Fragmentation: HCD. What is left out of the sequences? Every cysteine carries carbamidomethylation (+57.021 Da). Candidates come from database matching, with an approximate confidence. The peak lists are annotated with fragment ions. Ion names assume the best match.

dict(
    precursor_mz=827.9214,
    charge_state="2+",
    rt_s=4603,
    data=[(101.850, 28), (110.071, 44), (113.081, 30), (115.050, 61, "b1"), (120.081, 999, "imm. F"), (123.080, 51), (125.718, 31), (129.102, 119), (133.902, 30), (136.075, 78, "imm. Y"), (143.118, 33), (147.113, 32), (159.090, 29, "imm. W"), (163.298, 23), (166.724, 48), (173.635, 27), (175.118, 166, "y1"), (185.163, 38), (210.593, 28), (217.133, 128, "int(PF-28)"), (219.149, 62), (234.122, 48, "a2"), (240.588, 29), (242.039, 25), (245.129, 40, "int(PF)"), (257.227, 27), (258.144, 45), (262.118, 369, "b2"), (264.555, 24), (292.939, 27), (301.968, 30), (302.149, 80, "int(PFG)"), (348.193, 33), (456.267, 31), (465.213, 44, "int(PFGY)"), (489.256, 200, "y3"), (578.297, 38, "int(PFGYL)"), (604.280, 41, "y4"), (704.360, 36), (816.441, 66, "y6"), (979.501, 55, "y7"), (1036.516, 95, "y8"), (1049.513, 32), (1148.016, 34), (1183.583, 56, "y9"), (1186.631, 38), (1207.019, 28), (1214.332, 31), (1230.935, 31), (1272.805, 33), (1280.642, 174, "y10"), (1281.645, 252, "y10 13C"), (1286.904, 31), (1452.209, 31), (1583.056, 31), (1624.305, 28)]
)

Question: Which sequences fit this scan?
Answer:
1) [Carbamyl]-AFLPFGYLVDQWR 99%

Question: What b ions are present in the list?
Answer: b1 and b2.

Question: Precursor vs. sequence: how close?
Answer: The m/z should be 827.9225 in theory, so the error is -1.3 ppm.

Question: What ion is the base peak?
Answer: At m/z 120.081 the ion is imm. F, which denotes the immonium ion of phenylalanine.